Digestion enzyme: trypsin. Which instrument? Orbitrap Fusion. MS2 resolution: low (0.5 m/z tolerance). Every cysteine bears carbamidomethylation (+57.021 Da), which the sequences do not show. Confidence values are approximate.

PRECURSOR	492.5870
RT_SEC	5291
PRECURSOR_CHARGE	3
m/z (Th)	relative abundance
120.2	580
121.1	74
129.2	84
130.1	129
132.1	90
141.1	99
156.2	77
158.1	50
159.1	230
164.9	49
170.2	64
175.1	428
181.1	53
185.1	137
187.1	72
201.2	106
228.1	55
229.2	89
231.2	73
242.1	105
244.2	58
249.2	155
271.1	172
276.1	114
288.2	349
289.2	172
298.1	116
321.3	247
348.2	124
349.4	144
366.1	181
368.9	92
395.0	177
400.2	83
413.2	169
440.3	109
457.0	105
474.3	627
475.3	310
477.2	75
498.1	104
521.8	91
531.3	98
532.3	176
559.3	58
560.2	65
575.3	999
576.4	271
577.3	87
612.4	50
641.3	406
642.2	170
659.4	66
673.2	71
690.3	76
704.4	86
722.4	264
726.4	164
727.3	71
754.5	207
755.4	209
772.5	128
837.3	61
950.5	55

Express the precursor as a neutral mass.
Computed: 1474.739 Da. Method: (m/z − 1.00728) × 3.

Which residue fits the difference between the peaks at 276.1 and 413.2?
A difference of 137.1 is observed; it matches histidine (H), residue mass 137.1.

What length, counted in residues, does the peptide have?
Its length is 11 residues.

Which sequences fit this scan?
1. M[Oxidation]QHIDLFTWLR (confidence 0.99)

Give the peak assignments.
  175.1 y1
  288.2 y2
  474.3 y3
  575.3 y4
  722.4 y5
  950.5 y7
  532.3 y8^2+
  276.1 b2
  413.2 b3
  641.3 b5
  321.3 b5^2+
  754.5 b6
  158.1 y1-17
  704.4 y5-18
  368.9 b6-18^2+
  120.2 F immonium
  159.1 W immonium
  576.4 y4 iso1
  642.2 b5 iso1

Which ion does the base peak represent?
m/z 575.3, ion y4, the last 4 residues (TWLR), charge 1+.